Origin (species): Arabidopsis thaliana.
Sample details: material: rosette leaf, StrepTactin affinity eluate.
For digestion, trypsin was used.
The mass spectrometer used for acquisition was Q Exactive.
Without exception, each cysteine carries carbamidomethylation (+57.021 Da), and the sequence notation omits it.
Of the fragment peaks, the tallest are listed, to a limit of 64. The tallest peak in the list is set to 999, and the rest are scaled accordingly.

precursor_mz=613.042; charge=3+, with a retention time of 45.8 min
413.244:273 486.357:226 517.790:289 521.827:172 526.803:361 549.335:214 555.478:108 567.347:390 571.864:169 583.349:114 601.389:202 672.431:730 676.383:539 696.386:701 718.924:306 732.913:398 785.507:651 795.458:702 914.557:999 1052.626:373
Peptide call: [Gln->pyro-Glu]-QLTKLEVKEIADILLK
Estimated probability: 0.99
Runners-up: none found
Mods: cyclisation to pyroglutamate on the N-terminus; Elemental formula: C85H149N19O25; Share of listed intensity explained: 84%; Backbone bonds with an ion: 9 of 15; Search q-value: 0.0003
Assigned peaks:
413.244 273 ?
486.357 226 y4+
517.790 289 b9-H2O++
521.827 172 y9++
526.803 361 b9++
549.335 214 b5-H2O+
555.478 108 ?
567.347 390 b5+
571.864 169 ?
583.349 114 b10++
601.389 202 y5+
672.431 730 y6+
676.383 539 b12++
696.386 701 b6+
718.924 306 ?
732.913 398 b13++
785.507 651 y7+
795.458 702 b7+
914.557 999 y8+
1052.626 373 ?